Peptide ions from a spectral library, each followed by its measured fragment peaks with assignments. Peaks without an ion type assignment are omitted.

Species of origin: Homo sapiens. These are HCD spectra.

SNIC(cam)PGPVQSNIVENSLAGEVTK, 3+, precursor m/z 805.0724
```
202.082 ... 100% (b2)
315.166 ... 60% (b3)
1047.530 ... 55% (y10)
1146.599 ... 50% (y11)
604.330 ... 49% (y6)
533.293 ... 49% (y5)
918.484 ... 39% (y9)
258.109 ... 38% (int AGE)
970.011 ... 37% (y19^2)
147.113 ... 34% (y1)
129.102 ... 32% (y1-H2O)
201.123 ... 32% (int SL)
133.043 ... 32% (Imm-C(cam))
1029.531 ... 22% (y10-H2O)
347.230 ... 22% (y3)
248.161 ... 22% (y2)
173.128 ... 22% (int SL-CO)
130.086 ... 21% (y1-NH3)
351.203 ... 20% (int PGPV)
475.198 ... 20% (b4)
371.194 ... 19% (int LAGE)
479.263 ... 19% (int PGPVQ)
717.418 ... 19% (y7)
274.123 ... 17% (int IC(cam))
258.145 ... 15% (y5-H2O^2)
242.150 ... 15% (int LAG)
315.113 ... 14% (int C(cam)PG)
287.172 ... 14% (a3)
325.188 ... 13% (int PVQ)
```
Est. probability: 0.99

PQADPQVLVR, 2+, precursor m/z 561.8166
```
711.452 ... 100% (y6)
226.119 ... 41% (b2)
175.119 ... 40% (y1)
897.516 ... 39% (y8)
198.124 ... 17% (a2)
412.183 ... 16% (b4)
1025.577 ... 14% (y9)
826.478 ... 14% (y7)
553.304 ... 10% (precursor-NH3^2)
297.156 ... 10% (b3)
504.287 ... 8% (y9-H2O^2)
356.229 ... 8% (y6^2)
101.072 ... 8% (Imm-Q)
1008.550 ... 7% (y9-NH3)
158.093 ... 7% (y1-NH3)
387.272 ... 6% (y3)
```
Est. probability: 0.99

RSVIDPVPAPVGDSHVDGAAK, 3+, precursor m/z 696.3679
```
767.441 ... 100% (b7)
571.320 ... 92% (b5)
576.786 ... 86% (y12^2)
1152.566 ... 44% (y12)
739.447 ... 34% (a7)
956.444 ... 33% (y10)
935.532 ... 33% (b9)
668.373 ... 30% (b6)
1320.656 ... 27% (y14)
660.831 ... 25% (y14^2)
334.690 ... 20% (b6^2)
169.134 ... 20% (int PV-CO)
169.097 ... 15% (int PA)
141.102 ... 13% (int PA-CO)
129.102 ... 13% (y1-H2O)
784.396 ... 13% (y8)
147.113 ... 12% (y1)
907.535 ... 11% (a9)
1055.515 ... 10% (y11)
197.129 ... 10% (int PV)
478.726 ... 8% (y10^2)
612.304 ... 8% (y13^2)
1223.606 ... 7% (y13)
346.208 ... 7% (y4)
899.426 ... 6% (y9)
130.087 ... 6% (y1-NH3)
560.302 ... 5% (y6)
461.236 ... 5% (y5)
110.072 ... 5% (Imm-H)
365.219 ... 5% (int PVPA)
456.294 ... 5% (b4)
528.259 ... 5% (y11^2)
218.151 ... 4% (y2)
369.177 ... 4% (int PVGD)
213.160 ... 4% (int VI)
432.751 ... 4% (b8^2)
266.150 ... 4% (int PAP)
```
Est. probability: 0.99

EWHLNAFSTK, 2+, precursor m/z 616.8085
```
110.071 ... 100% (Imm-H)
453.188 ... 68% (b3)
780.425 ... 66% (y7)
147.113 ... 63% (y1)
129.102 ... 63% (y1-H2O)
130.086 ... 58% (y1-NH3)
667.338 ... 48% (y6)
435.175 ... 48% (b3-H2O)
335.192 ... 47% (y3)
120.081 ... 44% (Imm-F)
459.245 ... 40% (y8^2)
223.155 ... 38% (int HL-CO)
248.160 ... 37% (y2)
662.300 ... 32% (b5-H2O)
482.260 ... 30% (y4)
251.150 ... 28% (int HL)
733.334 ... 26% (b6-H2O)
288.135 ... 25% (a2)
553.294 ... 25% (y5)
436.228 ... 19% (int HLNA)
607.795 ... 16% (precursor-H2O^2)
159.092 ... 16% (Imm-W)
650.311 ... 15% (y6-NH3)
230.149 ... 11% (y2-H2O)
```
Est. probability: 0.99